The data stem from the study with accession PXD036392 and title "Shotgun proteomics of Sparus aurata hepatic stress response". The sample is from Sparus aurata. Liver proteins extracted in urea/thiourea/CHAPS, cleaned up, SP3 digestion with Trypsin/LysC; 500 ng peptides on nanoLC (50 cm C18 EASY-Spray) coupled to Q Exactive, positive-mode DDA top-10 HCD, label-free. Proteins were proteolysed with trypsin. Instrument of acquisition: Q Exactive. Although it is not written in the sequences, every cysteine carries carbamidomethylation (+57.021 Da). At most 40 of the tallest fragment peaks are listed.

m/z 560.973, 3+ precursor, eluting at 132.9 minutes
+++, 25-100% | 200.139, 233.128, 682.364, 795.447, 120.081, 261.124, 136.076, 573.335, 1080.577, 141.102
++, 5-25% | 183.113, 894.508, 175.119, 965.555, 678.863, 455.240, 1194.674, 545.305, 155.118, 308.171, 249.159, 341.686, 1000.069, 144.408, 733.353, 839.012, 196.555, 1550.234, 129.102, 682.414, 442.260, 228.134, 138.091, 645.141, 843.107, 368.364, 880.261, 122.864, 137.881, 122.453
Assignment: NLPYIDAVIHEIQR [high]
Elemental formula: C76H121N21O22 | Matched intensity: 56% | Cleavages seen: 9 of 13 | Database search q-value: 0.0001 | Order not shown by the fragments: N1-L2, Y4-I5, E11-Q13
Peak labels:
m/z 200.139: a2
m/z 233.128: int PY-CO
m/z 682.364: y5
m/z 795.447: y6
m/z 261.124: int PY
m/z 136.076: imm. Y
m/z 1080.577: y9
m/z 894.508: y7
m/z 175.119: y1
m/z 965.555: y8
m/z 678.863: y11²⁺
m/z 545.305: y4
m/z 341.686: y5²⁺
m/z 228.134: b2